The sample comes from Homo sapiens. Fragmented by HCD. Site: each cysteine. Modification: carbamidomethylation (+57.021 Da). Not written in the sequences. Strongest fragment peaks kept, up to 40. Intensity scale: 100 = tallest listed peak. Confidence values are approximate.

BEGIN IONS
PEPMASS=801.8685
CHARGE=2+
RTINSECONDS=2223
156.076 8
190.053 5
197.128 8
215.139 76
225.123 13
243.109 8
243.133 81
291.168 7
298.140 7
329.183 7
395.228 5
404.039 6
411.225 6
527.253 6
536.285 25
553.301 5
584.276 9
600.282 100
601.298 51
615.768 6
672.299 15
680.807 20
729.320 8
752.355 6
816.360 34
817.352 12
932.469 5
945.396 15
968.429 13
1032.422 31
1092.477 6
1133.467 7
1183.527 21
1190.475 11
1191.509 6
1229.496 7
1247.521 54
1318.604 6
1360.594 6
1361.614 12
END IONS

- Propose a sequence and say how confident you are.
  1) EIIGGTSESEPM(ox)LSH, probability 99%

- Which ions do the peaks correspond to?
  156.076 y1, 215.139 a2, 225.123 b2-H2O, 243.109 y2, 243.133 b2, 329.183 internal IGGT, 395.228 b4-H2O, 536.285 y5-CH4SO, 553.301 b6-H2O, 600.282 y5, 680.807 y13 2+, 729.320 y6, 752.355 y7-CH4SO, 816.360 y7, 945.396 y8, 968.429 y9-CH4SO, 1032.422 y9, 1133.467 y10, 1183.527 y12-CH4SO, 1229.496 y12-H2O, 1247.521 y12, 1360.594 y13

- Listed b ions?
  b2.